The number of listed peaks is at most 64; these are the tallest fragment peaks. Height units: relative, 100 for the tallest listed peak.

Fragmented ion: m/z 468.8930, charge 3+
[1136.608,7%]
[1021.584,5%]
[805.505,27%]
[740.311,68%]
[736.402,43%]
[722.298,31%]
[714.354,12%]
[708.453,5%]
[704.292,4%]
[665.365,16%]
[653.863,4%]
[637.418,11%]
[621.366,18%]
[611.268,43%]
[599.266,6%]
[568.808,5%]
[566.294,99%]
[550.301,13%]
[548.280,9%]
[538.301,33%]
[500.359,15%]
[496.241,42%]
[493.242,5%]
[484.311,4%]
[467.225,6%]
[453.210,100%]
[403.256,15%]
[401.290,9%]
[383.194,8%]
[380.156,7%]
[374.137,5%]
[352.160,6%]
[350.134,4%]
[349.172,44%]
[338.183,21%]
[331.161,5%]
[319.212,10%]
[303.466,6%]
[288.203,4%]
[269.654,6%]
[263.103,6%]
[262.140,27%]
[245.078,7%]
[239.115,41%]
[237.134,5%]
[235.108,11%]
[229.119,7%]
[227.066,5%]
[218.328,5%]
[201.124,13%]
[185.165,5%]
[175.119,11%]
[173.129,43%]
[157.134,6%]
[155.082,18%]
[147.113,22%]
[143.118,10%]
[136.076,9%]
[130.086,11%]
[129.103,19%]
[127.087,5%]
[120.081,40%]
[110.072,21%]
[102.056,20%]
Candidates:
* THVDIVEDFSDK, 0.99
Modifications: none
Precursor mass error: +0.2 ppm
Explained intensity: 68%
Bonds covered: 10 of 11
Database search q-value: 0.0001
Source protein: Uridine 5'-monophosphate synthase (r-l, Q01637)
Residues: 288-299
Protein's organism: Drosophila melanogaster
Precursor neutral mass: 1403.657 Da
Order not fixed by the main ion series: T1-H2
Explained peaks: b4 (453.210); b5 (566.294); y6 (740.311); y3 (349.172); y5 (611.268); y4 (496.241); b2 (239.115); imm F (120.081); a5 (538.301); y6-H2O (722.298); y2 (262.140); y1 (147.113); imm H (110.072); b3 (338.183); imm E (102.056); y1-H2O (129.103); b6 (665.365); int. DI-CO (201.124); int. FS (235.108); y1-NH3 (130.086); b5-H2O (548.280); int. ED (245.078); int. DI (229.119); int. HVD (352.160); int. DF (263.103); int. ED-H2O (227.066); y3-H2O (331.161); int. HV (237.134); int. DFS (350.134)

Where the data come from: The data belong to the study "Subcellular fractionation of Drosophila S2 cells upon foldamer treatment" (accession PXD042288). Species sampled: Drosophila melanogaster. Experimental condition: material: cultured cells; medium: Schneider's Drosophila medium; time: 48 h. The protease here was trypsin. Note that the data were acquired on Q Exactive HF with HCD fragmentation.